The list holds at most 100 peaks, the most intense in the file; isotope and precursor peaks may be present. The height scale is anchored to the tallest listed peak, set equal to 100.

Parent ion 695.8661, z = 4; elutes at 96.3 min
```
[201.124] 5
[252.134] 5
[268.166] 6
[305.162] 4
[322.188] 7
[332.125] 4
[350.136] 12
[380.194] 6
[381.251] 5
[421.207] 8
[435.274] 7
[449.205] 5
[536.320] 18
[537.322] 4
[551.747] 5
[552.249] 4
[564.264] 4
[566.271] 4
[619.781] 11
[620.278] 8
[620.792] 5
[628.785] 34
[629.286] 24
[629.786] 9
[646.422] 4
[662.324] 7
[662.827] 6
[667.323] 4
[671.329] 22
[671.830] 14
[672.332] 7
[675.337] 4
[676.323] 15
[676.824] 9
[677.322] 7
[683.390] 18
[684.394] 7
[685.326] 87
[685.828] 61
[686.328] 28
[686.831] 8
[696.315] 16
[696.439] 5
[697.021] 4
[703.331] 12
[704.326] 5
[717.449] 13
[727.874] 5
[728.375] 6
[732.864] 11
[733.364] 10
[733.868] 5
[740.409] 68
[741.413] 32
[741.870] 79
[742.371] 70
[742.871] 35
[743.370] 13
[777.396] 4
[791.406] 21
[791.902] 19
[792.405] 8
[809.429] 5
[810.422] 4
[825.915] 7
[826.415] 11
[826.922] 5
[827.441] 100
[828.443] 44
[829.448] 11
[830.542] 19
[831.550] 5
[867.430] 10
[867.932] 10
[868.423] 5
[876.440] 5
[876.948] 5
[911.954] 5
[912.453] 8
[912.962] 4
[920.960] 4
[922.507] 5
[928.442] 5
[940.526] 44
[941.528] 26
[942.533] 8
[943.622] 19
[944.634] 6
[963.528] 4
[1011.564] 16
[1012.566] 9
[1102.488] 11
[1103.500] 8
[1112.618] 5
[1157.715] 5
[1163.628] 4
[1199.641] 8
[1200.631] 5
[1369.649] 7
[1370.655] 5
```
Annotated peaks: [(322.188, "y2 +FR"), (435.274, "y3 +I"), (536.320, "y4 +T"), (683.390, "y5 +F"), (740.409, "y6 +G"), (827.441, "y7 +S"), (940.526, "y8 +L"), (1011.564, "y9 +A"), (1112.618, "y10 +T"), (1199.641, "y11 +S"), (380.194, "b3 +ELH"), (566.271, "b4 +W"), (703.331, "b5 +H"), (928.442, "b7 +PQ"), (1102.488, "b8 +C[+71.0371]"), (551.747, "b8(2+)"), (628.785, "b10(2+) +PG"), (1369.649, "b11 +L"), (685.326, "b11(2+)"), (741.870, "b12(2+) +L"), (791.406, "b13(2+) +V"), (920.960, "b16(2+) +STA"), (305.162, "y2-17"), (809.429, "y7-18"), (810.422, "y7-17"), (922.507, "y8-18"), (619.781, "b10-18(2+)"), (676.323, "b11-18(2+)"), (732.864, "b12-18(2+)"), (825.915, "b14-18(2+)"), (826.415, "b14-17(2+)"), (876.440, "b15-18(2+)"), (911.954, "b16-18(2+)"), (912.453, "b16-17(2+)"), (675.337, "a5"), (201.124, "int. LS"), (268.166, "int. PGL"), (381.251, "int. PGLL"), (667.323, "int. PQC[+71.0371]PGL"), (537.322, "y4+i"), (552.249, "b8(2+)+i"), (620.278, "b10-18(2+)+i"), (629.286, "b10(2+)+i"), (629.786, "b10(2+)+2i"), (676.824, "b11-18(2+)+i"), (677.322, "b11-18(2+)+2i"), (684.394, "y5+i"), (685.828, "b11(2+)+i"), (686.328, "b11(2+)+2i"), (686.831, "b11(2+)+3i"), (733.364, "b12-18(2+)+i"), (733.868, "b12-18(2+)+2i"), (741.413, "y6+i"), (742.371, "b12(2+)+i"), (742.871, "b12(2+)+2i"), (743.370, "b12(2+)+3i"), (791.902, "b13(2+)+i"), (792.405, "b13(2+)+2i"), (826.922, "b14-17(2+)+i"), (828.443, "y7+i"), (829.448, "y7+2i"), (876.948, "b15-18(2+)+i"), (912.962, "b16-17(2+)+i"), (941.528, "y8+i"), (942.533, "y8+2i"), (1012.566, "y9+i"), (1103.500, "b8+i"), (1370.655, "b11+i")]
Candidate: ELHWHPQC[+71.0371]PGLLVSTALSGFTIFR
Estimated confidence: 90%
Lower-ranked matches: none
Modifications: propionamide on C8 | Monoisotopic mass: 2779.4268 Da | Precursor error: +3.0 ppm | Share of listed intensity explained: 82% | Cleavages seen: 18 of 23 | Protein: Glutamate-rich WD repeat-containing protein 1 (GRWD1, Q9BQ67) | Protein positions: 419-442 | Protein's organism: Homo sapiens | Precursor neutral mass: 2779.435 Da | Stretches of unproven order: E1-H3, P6-Q7, P9-G10, F23-R24

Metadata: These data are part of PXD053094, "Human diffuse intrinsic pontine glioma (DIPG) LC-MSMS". The sample was prepared from Homo sapiens. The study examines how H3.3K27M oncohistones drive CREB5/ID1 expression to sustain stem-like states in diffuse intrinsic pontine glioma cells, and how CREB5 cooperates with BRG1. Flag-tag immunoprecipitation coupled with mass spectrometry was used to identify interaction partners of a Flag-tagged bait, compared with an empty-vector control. The sample: material: anti-Flag immunoprecipitate from whole-cell lysate; extract: Flag affinity pull-down, SDS-PAGE gel bands. Proteolytic enzyme: trypsin. MS instrument: Q Exactive HF | fragmentation: HCD.